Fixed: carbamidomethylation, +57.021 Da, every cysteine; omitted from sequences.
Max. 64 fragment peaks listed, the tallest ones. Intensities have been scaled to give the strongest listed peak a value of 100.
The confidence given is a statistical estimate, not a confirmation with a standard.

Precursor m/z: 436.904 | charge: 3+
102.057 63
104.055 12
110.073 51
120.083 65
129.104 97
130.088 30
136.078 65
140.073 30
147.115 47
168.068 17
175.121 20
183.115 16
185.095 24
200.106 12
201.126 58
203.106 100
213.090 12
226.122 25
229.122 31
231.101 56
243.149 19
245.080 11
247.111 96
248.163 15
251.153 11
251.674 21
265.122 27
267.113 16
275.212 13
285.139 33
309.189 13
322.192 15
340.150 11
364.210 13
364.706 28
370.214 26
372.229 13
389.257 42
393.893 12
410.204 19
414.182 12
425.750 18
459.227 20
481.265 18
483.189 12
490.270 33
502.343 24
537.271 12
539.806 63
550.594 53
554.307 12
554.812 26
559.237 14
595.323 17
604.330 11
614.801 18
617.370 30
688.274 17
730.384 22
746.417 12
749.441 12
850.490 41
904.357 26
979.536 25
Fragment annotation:
mz,ion
147.115,y1
248.163,y2
749.441,y6
850.490,y7
425.750,y7 2+
979.536,y8
490.270,y8 2+
539.806,y9 2+
604.330,y10 2+
231.101,b2
129.104,y1-H2O
130.088,y1-NH3
481.265,y8-H2O 2+
595.323,y10-H2O 2+
213.090,b2-H2O
203.106,a2
102.057,imm(E)
120.083,imm(F)
Proposed peptide: TEVETTRPFTK
How sure: firm
Modified residues: none
Intensity explained: 39%
Backbone bonds with an ion: 7 of 10
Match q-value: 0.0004
Residues whose order the peaks leave open: T6-F9

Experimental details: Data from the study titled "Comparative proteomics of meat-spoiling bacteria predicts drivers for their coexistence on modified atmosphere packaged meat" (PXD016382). The protease used was trypsin. Fragmentation: HCD; instrument: Q Exactive HF-X.